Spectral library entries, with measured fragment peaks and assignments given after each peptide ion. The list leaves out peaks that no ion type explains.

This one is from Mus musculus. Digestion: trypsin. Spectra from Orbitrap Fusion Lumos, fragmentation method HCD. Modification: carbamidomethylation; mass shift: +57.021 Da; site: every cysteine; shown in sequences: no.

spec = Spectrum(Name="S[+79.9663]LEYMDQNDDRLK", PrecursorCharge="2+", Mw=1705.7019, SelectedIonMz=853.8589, peaks=[(312.155, 100, "b(3)-H3PO4"), (804.870, 76, "precursor-H3PO4++"), (1134.513, 67, "y(9)"), (1297.581, 50, "y(10)"), (1003.474, 44, "y(8)"), (888.451, 44, "y(7)"), (147.112, 40, "y(1)"), (183.112, 35, "b(2)-H3PO4"), (416.296, 34, "y(3)"), (410.133, 33, "b(3)"), (531.326, 21, "y(4)"), (986.453, 21, "y(8)-NH3"), (760.385, 18, "y(6)"), (475.218, 18, "b(4)-H3PO4"), (629.326, 15, "y(5)-NH3")])
Posterior probability: 0.99

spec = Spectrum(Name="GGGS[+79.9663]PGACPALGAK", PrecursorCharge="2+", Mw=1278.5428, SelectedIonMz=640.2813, peaks=[(129.102, 100, "y(1)-H2O"), (844.436, 44, "y(9)"), (556.348, 40, "y(6)"), (534.266, 34, "y(12)-H3PO4++"), (471.247, 33, "y(10)++"), (591.294, 31, "precursor-H3PO4++"), (941.488, 28, "y(10)"), (147.113, 27, "y(1)"), (275.171, 22, "y(3)"), (716.374, 21, "y(7)"), (130.086, 17, "y(1)-NH3"), (787.411, 16, "y(8)"), (388.256, 14, "y(4)"), (241.091, 13, "b(4)-H3PO4"), (258.144, 13, "y(3)-NH3"), (386.151, 12, "PGAC internal"), (338.144, 10, "b(5)-H3PO4"), (505.758, 10, "y(11)-H3PO4++"), (626.243, 9, "b(8)-H3PO4")])
Posterior probability: 0.99

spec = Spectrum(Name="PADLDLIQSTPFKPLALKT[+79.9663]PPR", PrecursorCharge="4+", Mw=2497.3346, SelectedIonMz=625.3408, peaks=[(369.224, 100, "y(3)"), (512.235, 55, "b(5)"), (722.907, 44, "y(12)++"), (974.612, 35, "y(9)-H3PO4"), (1072.590, 34, "y(9)"), (284.124, 29, "b(3)"), (452.262, 26, "y(4)-H3PO4"), (494.225, 24, "b(5)-H2O"), (738.404, 23, "b(7)"), (373.224, 22, "PFK internal"), (872.466, 21, "y(15)-NH3++"), (674.416, 21, "y(12)-H3PO4++ iso1"), (673.919, 20, "y(12)-H3PO4++"), (831.989, 20, "y(15)-H3PO4++"), (816.946, 17, "y(14)++"), (245.128, 15, "PF internal"), (397.207, 14, "b(4)"), (482.276, 14, "y(12)+++"), (344.145, 14, "DLD internal"), (767.960, 13, "y(14)-H3PO4++"), (217.133, 11, "PF-CO internal"), (169.097, 11, "b(2)"), (607.306, 11, "b(6)-H2O"), (536.799, 10, "y(9)++"), (457.227, 10, "DLDL internal"), (201.123, 10, "DL-CO internal"), (175.119, 9, "y(1)"), (724.440, 9, "y(13)-H3PO4++"), (880.975, 8, "y(15)++"), (791.417, 8, "y(6)"), (276.170, 8, "FK internal"), (773.431, 8, "y(13)++"), (600.848, 8, "y(10)++"), (866.458, 7, "b(8)"), (888.524, 7, "y(16)-H3PO4++"), (242.149, 7, "IQ internal"), (415.182, 6, "ADLD internal"), (229.117, 6, "DL internal"), (937.516, 6, "y(16)++"), (710.410, 6, "a(7)"), (551.857, 5, "y(10)-H3PO4++"), (587.654, 5, "y(15)+++"), (351.213, 5, "y(3)-H2O"), (871.970, 5, "y(15)-H2O++"), (515.958, 4, "y(13)+++")])
Posterior probability: 0.99